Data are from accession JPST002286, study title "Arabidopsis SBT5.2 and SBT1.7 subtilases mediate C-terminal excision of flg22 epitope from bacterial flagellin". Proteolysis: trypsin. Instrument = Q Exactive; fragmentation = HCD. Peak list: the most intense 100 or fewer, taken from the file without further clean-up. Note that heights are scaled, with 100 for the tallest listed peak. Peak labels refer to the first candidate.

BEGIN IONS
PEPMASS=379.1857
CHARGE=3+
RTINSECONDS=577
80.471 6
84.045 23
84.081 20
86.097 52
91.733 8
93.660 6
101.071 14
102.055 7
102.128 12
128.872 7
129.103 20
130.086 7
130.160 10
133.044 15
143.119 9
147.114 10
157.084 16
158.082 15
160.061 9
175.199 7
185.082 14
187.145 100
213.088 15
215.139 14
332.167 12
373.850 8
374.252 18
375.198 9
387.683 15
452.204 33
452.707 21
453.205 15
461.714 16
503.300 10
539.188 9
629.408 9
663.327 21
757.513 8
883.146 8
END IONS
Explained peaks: a2 (187.15), immonium L/I (86.10), y7-H2O(2+) (452.20), immonium E-H2O (84.05), y5 (663.33), y7-H2O(2+) isotope (452.71), y1-H2O (129.10), immonium K-NH3 (84.08), y3 (374.25), immonium C(cam) (133.04), y6-H2O(2+) (387.68), y7-H2O(2+) 2nd isotope (453.21), b2 (215.14), y5(2+) (332.17), y4 (503.30), y1 (147.11), immonium E (102.06), y1-NH3 (130.09)
Shortlist:
1. TIEEC[+57.0215]EARK (0.99)
Modifications: carbamidomethylation on C5 | Formula: C45H78N14O18S | Theoretical neutral mass: 1134.5339 Da | Mass error: +1.2 ppm | Intensity explained: 66% | Cleavages seen: 5 of 8 | Precursor neutral mass: 1134.535 Da | Order not shown by the fragments: T1-I2, A7-R8